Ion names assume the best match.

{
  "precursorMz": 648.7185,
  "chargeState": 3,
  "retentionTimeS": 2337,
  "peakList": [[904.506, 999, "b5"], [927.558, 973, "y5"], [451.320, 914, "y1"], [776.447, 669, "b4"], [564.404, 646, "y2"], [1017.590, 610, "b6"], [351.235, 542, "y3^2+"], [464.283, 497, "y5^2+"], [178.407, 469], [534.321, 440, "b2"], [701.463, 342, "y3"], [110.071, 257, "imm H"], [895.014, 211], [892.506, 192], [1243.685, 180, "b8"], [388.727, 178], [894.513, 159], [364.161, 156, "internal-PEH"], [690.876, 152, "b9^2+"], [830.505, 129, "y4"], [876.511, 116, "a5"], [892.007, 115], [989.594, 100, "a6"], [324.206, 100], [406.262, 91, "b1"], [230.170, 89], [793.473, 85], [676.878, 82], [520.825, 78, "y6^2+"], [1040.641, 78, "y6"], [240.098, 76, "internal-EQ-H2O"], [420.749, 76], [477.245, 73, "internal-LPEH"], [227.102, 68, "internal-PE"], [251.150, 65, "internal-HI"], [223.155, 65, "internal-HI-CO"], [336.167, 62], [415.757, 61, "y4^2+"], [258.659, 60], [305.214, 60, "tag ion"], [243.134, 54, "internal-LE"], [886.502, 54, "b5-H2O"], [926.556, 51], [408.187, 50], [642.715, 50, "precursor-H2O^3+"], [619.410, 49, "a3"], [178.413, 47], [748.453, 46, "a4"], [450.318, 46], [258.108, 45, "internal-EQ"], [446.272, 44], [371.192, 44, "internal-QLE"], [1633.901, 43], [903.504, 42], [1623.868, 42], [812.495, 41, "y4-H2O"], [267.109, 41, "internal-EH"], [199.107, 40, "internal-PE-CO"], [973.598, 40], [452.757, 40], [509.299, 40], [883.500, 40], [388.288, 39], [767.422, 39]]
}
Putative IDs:
1. (+304.21)-TQLEQLPEHIK(+304.21) [99%]
Modifications: a TMTpro tag on the N-terminus and a TMTpro tag on K11
Calculated monoisotopic mass: 1943.1337 Da
Precursor error: -0.0 ppm
Share of listed intensity explained: 78%
Bond coverage: 9 of 10
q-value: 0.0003
Measured neutral mass: 1943.134 Da

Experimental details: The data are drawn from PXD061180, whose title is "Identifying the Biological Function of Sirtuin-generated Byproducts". The sample originates from Homo sapiens. Conditions of this sample: strain: HCT116; material: cell lysate; extract: soluble fraction after 48-58 °C heat gradient; multiplexed treatments: water control, O-acetyl-ADP-ribose, ADP-ribose, nicotinamide, NAD, AMP (1 mM each). The proteins had been digested by trypsin. Fragment spectra were generated by HCD and measured on Orbitrap Fusion Lumos.